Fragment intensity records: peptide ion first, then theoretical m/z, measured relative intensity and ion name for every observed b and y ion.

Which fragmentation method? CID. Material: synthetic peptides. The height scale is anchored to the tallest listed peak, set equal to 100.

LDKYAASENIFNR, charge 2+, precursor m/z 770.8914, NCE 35
229.118; 1 <b2>,
289.162; 5 <y2>,
357.213; 9 <b3>,
375.195; 1 <b7(2+)>,
436.230; 22 <y3>,
440.220; 1 <y7(2+)>,
475.738; 1 <y8(2+)>,
511.257; 1 <y9(2+)>,
520.277; 40 <b4>,
549.314; 11 <y4>,
553.280; 1 <b10(2+)>,
591.314; 25 <b5>,
656.836; 49 <y11(2+)>,
662.351; 34 <b6>,
663.357; 36 <y5>,
714.349; 14 <y12(2+)>,
749.383; 11 <b7>,
792.400; 20 <y6>,
878.425; 9 <b8>,
879.432; 75 <y7>,
950.469; 75 <y8>,
992.468; 4 <b9>,
1021.506; 100 <y9>,
1105.552; 12 <b10>,
1184.569; 63 <y10>,
1252.621; 5 <b11>,
1312.664; 1 <y11>,
1366.664; 4 <b12>,
1427.691; 1 <y12>

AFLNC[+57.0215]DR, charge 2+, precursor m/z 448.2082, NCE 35
175.119; 5 <y1>,
219.113; 43 <b2>,
290.146; 5 <y2>,
332.197; 18 <b3>,
339.155; 34 <y5(2+)>,
412.690; 14 <y6(2+)>,
450.177; 1 <y3>,
564.219; 55 <y4>,
606.270; 2 <b5>,
677.304; 100 <y5>,
721.297; 3 <b6>,
824.372; 1 <y6>

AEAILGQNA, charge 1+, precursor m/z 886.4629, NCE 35
272.124; 6 <b3>,
332.156; 7 <y3>,
385.208; 28 <b4>,
389.178; 17 <y4>,
498.292; 52 <b5>,
502.262; 80 <y5>,
555.314; 20 <b6>,
615.346; 36 <y6>,
683.372; 100 <b7>,
686.383; 39 <y7>,
797.415; 89 <b8>,
815.426; 3 <y8>

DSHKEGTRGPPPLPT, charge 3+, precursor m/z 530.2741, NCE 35
203.066; 1 <b2>,
217.118; 19 <y2>,
327.646; 1 <b6(2+)>,
330.202; 1 <y3>,
340.125; 1 <b3>,
427.255; 1 <y4>,
456.220; 1 <b8(2+)>,
468.220; 1 <b4>,
468.269; 1 <y9(2+)>,
484.731; 1 <b9(2+)>,
496.780; 1 <y10(2+)>,
524.308; 2 <y5>,
561.301; 1 <y11(2+)>,
597.263; 1 <b5>,
625.349; 1 <y12(2+)>,
630.310; 1 <b12(2+)>,
654.284; 1 <b6>,
678.382; 2 <y7>,
686.852; 100 <b13(2+)>,
693.878; 1 <y13(2+)>,
737.394; 1 <y14(2+)>,
755.332; 1 <b7>,
911.433; 1 <b8>,
968.454; 1 <b9>,
1065.507; 1 <b10>,
1121.595; 1 <y11>

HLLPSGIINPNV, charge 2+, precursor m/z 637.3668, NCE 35
232.129; 3 <y2>,
251.150; 4 <b2>,
329.182; 64 <y3>,
359.716; 1 <b7(2+)>,
364.234; 13 <b3>,
416.258; 1 <b8(2+)>,
443.225; 45 <y4>,
461.287; 1 <b4>,
473.279; 2 <b9(2+)>,
521.806; 5 <b10(2+)>,
548.319; 2 <b5>,
556.309; 13 <y5>,
578.827; 19 <b11(2+)>,
605.341; 2 <b6>,
669.393; 1 <y6>,
718.425; 18 <b7>,
726.414; 1 <y7>,
813.446; 1 <y8>,
831.509; 63 <b8>,
910.499; 22 <y9>,
945.552; 100 <b9>,
1023.583; 1 <y10>,
1042.604; 1 <b10>,
1136.667; 1 <y11>,
1156.647; 1 <b11>

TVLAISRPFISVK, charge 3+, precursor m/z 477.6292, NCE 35
147.113; 1 <y1>,
167.110; 1 <y3(2+)>,
201.123; 100 <b2>,
223.652; 1 <y4(2+)>,
246.181; 1 <y2>,
297.186; 1 <y5(2+)>,
314.207; 20 <b3>,
333.213; 1 <y3>,
345.713; 5 <y6(2+)>,
371.235; 25 <b7(2+)>,
385.245; 14 <b4>,
419.761; 1 <b8(2+)>,
423.763; 11 <y7(2+)>,
446.297; 1 <y4>,
467.279; 31 <y8(2+)>,
498.329; 4 <b5>,
549.837; 1 <b10(2+)>,
559.340; 81 <y10(2+)>,
585.361; 3 <b6>,
593.353; 1 <b11(2+)>,
593.366; 1 <y5>,
642.887; 1 <b12(2+)>,
665.416; 11 <y12(2+)>,
690.419; 27 <y6>,
741.462; 2 <b7>,
838.515; 1 <b8>,
933.552; 1 <y8>,
985.583; 1 <b9>,
1046.636; 1 <y9>,
1098.667; 1 <b10>,
1185.699; 1 <b11>

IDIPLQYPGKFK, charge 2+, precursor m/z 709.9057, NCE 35
229.118; 2 <b2>,
294.181; 3 <y2>,
342.202; 2 <b3>,
370.211; 1 <y6(2+)>,
422.276; 1 <y3>,
434.240; 1 <y7(2+)>,
439.255; 2 <b4>,
479.298; 1 <y4>,
490.782; 2 <y8(2+)>,
539.308; 95 <y9(2+)>,
552.339; 1 <b5>,
563.319; 1 <b10(2+)>,
576.350; 17 <y5>,
595.850; 100 <y10(2+)>,
653.364; 5 <y11(2+)>,
680.398; 3 <b6>,
739.414; 15 <y6>,
843.461; 5 <b7>,
867.472; 8 <y7>,
940.514; 1 <b8>,
980.556; 5 <y8>,
997.535; 1 <b9>,
1077.609; 47 <y9>,
1125.630; 1 <b10>,
1190.693; 1 <y10>,
1272.699; 3 <b11>,
1305.720; 1 <y11>

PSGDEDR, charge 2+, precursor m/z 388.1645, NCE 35
175.119; 35 <y1>,
185.092; 19 <b2>,
242.114; 9 <b3>,
290.146; 30 <y2>,
339.638; 14 <y6(2+)>,
357.140; 52 <b4>,
419.188; 29 <y3>,
486.183; 15 <b5>,
534.215; 4 <y4>,
591.237; 100 <y5>,
601.210; 20 <b6>,
678.269; 72 <y6>

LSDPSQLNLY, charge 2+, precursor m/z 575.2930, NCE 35
182.081; 82 <y1>,
201.123; 2 <b2>,
295.165; 12 <y2>,
316.150; 4 <b3>,
409.208; 12 <y3>,
413.203; 6 <b4>,
500.235; 30 <b5>,
522.292; 29 <y4>,
628.294; 6 <b6>,
650.351; 7 <y5>,
737.383; 5 <y6>,
741.378; 15 <b7>,
834.436; 6 <y7>,
855.421; 21 <b8>,
949.463; 20 <y8>,
968.505; 100 <b9>,
1036.495; 7 <y9>

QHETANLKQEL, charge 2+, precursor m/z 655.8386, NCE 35
261.145; 4 <y2>,
266.125; 11 <b2>,
372.716; 1 <y6(2+)>,
389.203; 26 <y3>,
395.167; 15 <b3>,
496.215; 4 <b4>,
517.298; 100 <y4>,
523.280; 3 <y9(2+)>,
525.770; 14 <b9(2+)>,
567.252; 19 <b5>,
590.291; 84 <b10(2+)>,
591.809; 28 <y10(2+)>,
630.382; 29 <y5>,
681.295; 6 <b6>,
744.425; 44 <y6>,
794.379; 32 <b7>,
815.462; 27 <y7>,
916.510; 41 <y8>,
922.474; 29 <b8>,
1045.552; 55 <y9>,
1050.533; 4 <b9>

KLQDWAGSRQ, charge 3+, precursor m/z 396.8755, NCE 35
147.076; 5 <y1>,
152.092; 1 <y2(2+)>,
195.608; 2 <y3(2+)>,
224.119; 17 <y4(2+)>,
242.186; 2 <b2>,
243.140; 1 <b4(2+)>,
259.638; 9 <y5(2+)>,
303.178; 4 <y2>,
336.179; 28 <b5(2+)>,
352.677; 3 <y6(2+)>,
370.245; 7 <b3>,
371.698; 59 <b6(2+)>,
390.210; 12 <y3>,
400.208; 1 <b7(2+)>,
410.191; 3 <y7(2+)>,
443.725; 2 <b8(2+)>,
447.231; 100 <y4>,
474.220; 2 <y8(2+)>,
485.272; 4 <b4>,
518.268; 18 <y5>,
521.775; 17 <b9(2+)>,
530.762; 4 <y9(2+)>,
671.351; 12 <b5>,
704.347; 1 <y6>,
742.388; 9 <b6>,
799.410; 1 <b7>

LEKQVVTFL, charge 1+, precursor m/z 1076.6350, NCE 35
371.229; 3 <b3>,
380.218; 1 <y3>,
479.286; 1 <y4>,
499.287; 7 <b4>,
578.355; 1 <y5>,
598.356; 18 <b5>,
697.424; 50 <b6>,
706.413; 2 <y6>,
798.472; 32 <b7>,
834.508; 16 <y7>,
945.540; 100 <b8>,
963.551; 3 <y8>

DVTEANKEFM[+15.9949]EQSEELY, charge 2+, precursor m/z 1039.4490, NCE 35
295.165; 1 <y2>,
316.150; 1 <b3>,
424.208; 2 <y3>,
444.209; 1 <b8(2+)>,
445.193; 1 <b4>,
516.230; 3 <b5>,
553.250; 2 <y4>,
591.261; 1 <b10(2+)>,
630.273; 4 <b6>,
640.282; 5 <y5>,
655.782; 2 <b11(2+)>,
719.811; 6 <b12(2+)>,
758.368; 6 <b7>,
763.327; 5 <b13(2+)>,
768.341; 8 <y6>,
781.838; 1 <y12(2+)>,
817.356; 2 <y13(2+)>,
827.849; 10 <b14(2+)>,
881.877; 5 <y14(2+)>,
887.411; 12 <b8>,
892.370; 74 <b15(2+)>,
897.384; 11 <y7>,
932.401; 8 <y15(2+)>,
948.912; 100 <b16(2+)>,
981.935; 6 <y16(2+)>,
1034.479; 1 <b9>,
1044.419; 1 <y8>,
1181.514; 18 <b10>,
1191.487; 6 <y9>,
1310.557; 12 <b11>,
1320.530; 4 <y10>,
1438.615; 27 <b12>,
1448.625; 3 <y11>,
1525.647; 7 <b13>,
1562.668; 2 <y12>,
1633.705; 1 <y13>,
1654.690; 9 <b14>,
1762.748; 1 <y14>,
1783.733; 4 <b15>,
1863.795; 1 <y15>